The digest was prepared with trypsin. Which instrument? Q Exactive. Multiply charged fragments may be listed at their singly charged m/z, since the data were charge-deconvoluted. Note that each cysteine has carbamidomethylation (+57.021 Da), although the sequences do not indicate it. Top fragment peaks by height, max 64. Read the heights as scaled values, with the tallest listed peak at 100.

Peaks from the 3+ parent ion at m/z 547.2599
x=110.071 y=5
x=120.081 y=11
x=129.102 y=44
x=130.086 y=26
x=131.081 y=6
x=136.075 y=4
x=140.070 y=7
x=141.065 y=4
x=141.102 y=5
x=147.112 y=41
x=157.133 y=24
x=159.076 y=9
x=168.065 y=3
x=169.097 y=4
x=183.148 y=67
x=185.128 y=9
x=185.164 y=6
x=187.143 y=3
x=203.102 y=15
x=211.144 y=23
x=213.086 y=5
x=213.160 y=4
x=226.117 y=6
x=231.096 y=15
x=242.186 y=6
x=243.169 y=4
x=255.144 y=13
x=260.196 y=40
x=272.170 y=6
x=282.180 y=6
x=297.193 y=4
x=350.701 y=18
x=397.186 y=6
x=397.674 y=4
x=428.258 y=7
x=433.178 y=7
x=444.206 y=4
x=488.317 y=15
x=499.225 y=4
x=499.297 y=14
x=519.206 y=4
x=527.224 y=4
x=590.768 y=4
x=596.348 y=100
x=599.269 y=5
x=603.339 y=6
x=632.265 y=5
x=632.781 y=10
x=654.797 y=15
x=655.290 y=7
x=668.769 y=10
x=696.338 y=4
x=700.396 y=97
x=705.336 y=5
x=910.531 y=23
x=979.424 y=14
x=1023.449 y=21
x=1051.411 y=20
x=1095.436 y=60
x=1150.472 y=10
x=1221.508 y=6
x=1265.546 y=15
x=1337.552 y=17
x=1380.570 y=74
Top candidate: TELVAGWAGGDIGDLK and a calcium ion in place of two protons (+37.947 Da), position not fixed by the fragments (very weak); else AKSLGCDAM(+15.99)SVEDLK (very weak)
Annotated peaks, taking the likeliest candidate:
| m/z | ion |
|---|---|
| 147.112 | y1 |
| 260.196 | y2 |
| 599.269 | y12 2+ |
| 705.336 | y14 2+ |
| 231.096 | b2 |
| 1095.436 | b11 |
| 1265.546 | b13 |
| 1380.570 | b14 |
| 129.102 | y1-H2O |
| 130.086 | y1-NH3 |
| 242.186 | y2-H2O |
| 243.169 | y2-NH3 |
| 397.674 | y8-H2O 2+ |
| 696.338 | y14-H2O 2+ |
| 213.086 | b2-H2O |
| 203.102 | a2 |